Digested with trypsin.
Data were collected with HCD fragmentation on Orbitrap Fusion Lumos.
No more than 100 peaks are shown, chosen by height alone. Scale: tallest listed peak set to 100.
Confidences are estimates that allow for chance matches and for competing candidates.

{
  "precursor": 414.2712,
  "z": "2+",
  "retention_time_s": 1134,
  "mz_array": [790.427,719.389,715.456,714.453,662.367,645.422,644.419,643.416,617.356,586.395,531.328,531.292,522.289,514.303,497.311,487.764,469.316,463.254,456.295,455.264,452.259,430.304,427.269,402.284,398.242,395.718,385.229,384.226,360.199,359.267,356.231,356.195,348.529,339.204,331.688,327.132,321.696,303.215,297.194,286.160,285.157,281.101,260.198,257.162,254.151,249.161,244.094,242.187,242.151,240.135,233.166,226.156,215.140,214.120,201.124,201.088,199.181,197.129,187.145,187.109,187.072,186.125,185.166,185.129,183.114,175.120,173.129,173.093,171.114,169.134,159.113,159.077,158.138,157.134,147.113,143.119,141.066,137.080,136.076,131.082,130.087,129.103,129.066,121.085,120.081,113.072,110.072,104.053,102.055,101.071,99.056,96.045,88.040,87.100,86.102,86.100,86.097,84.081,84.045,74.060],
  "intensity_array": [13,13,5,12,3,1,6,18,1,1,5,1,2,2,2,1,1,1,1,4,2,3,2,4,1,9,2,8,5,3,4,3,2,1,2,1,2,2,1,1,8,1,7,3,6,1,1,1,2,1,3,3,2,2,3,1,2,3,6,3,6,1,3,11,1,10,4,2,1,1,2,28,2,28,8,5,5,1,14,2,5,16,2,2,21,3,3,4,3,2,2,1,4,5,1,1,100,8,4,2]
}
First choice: LAGGVAVLK, tentative, 50%; alternatively LAGGVAVIK, tentative, 50%
The I/L forms fit the peaks equally well.
Marked peaks (top candidate): 147.113 y1+ | 260.198 y2+ | 359.267 y3+ | 430.304 y4+ | 586.395 y6+ | 643.416 y7+ | 714.453 y8+ | 185.129 b2+ | 242.151 b3+ | 398.242 b5+ | 129.103 y1-H2O+ | 130.087 y1-NH3+ | 242.187 y2-H2O+ | 157.134 a2+ | 214.120 GGV internal | 285.157 AGGV internal | 84.081 imm K-NH3 | 86.097 imm L/I | 87.100 imm L/I M+1 | 158.138 a2+ M+1 | 286.160 AGGV internal M+1 | 644.419 y7+ M+1 | 645.422 y7+ M+2 | 715.456 y8+ M+1